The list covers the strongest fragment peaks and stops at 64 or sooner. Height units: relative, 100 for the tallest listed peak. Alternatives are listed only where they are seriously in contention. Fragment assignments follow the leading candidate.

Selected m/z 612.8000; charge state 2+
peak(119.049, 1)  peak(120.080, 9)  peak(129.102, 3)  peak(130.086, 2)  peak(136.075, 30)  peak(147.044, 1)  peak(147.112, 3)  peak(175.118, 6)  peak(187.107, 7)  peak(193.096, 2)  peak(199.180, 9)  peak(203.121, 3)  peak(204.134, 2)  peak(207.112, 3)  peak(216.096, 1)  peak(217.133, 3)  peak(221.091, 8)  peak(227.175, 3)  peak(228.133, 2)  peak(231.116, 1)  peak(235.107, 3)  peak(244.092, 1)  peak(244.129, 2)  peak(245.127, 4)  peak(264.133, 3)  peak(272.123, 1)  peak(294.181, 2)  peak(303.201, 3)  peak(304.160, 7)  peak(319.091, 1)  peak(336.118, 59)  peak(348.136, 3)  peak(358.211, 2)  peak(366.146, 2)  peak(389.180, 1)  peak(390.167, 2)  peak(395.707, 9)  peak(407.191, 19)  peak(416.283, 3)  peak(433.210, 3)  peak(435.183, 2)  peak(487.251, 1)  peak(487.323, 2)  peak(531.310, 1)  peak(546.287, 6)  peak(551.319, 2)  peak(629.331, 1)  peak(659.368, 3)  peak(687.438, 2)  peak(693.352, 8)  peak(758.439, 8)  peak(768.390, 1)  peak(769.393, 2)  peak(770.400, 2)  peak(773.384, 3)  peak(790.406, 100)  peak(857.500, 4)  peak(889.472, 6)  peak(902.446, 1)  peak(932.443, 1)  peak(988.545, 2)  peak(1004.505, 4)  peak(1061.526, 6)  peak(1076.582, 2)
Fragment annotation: {"175.118": "y1+", "304.160": "y2+", "546.287": "y4+", "693.352": "y5+", "790.406": "y6+", "395.707": "y6++", "889.472": "y7+", "1004.505": "y8+", "1061.526": "y9+", "221.091": "b2+", "336.118": "b3+", "435.183": "b4+", "773.384": "y6-NH3+", "193.096": "a2+", "407.191": "a4+", "217.133": "int(PF-CO)", "245.127": "int(PF)", "272.123": "int(GDV)", "358.211": "int(PFI)", "487.251": "int(PFIE)", "120.080": "imm F", "136.075": "imm Y"}
Candidate peptides:
#1 YGDVPFIEER - 0.99
PTMs: none
Formula: C56H81N13O18
Error: +2.6 ppm
Source protein: CTP synthase 2 (CTPS2, Q9NRF8)
Residues: 468-477
Residues the ladder does not order: I7-E8

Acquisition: Taxon: Homo sapiens. Precursor fragmentation: HCD.